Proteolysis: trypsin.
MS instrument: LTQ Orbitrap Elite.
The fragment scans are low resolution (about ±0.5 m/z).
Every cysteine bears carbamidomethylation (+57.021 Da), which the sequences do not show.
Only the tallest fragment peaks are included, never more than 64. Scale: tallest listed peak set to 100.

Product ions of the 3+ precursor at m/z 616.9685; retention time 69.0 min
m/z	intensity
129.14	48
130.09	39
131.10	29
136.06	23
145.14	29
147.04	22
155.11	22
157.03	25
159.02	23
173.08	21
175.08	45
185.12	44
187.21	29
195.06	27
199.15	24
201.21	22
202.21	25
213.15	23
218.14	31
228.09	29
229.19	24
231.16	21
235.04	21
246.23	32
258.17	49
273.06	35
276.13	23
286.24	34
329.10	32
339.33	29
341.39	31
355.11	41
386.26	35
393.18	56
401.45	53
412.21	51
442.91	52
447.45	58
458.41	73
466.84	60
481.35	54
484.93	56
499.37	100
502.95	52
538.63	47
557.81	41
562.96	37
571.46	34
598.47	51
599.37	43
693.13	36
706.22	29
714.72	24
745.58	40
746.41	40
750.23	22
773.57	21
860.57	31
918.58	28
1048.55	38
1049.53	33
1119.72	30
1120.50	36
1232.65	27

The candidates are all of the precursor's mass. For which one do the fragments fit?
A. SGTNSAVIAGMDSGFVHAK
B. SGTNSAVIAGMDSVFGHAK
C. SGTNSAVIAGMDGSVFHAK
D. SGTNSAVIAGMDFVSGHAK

D (SGTNSAVIAGMDFVSGHAK).

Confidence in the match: very strong
Fragment matches: y5 at 499.37, b5 at 447.45, b9++ at 401.45, y4 at 412.21, y6 at 598.47, y1-H2O at 129.14, y3 at 355.11, y7 or y15++ at 745.58, y10 at 1048.55, b3 at 246.23, y8 at 860.57, y2 or a3 at 218.14, y11 at 1119.72, b2 at 145.14, b3-H2O at 228.09, y12 at 1232.65, y1 at 147.04, y2-NH3 at 201.21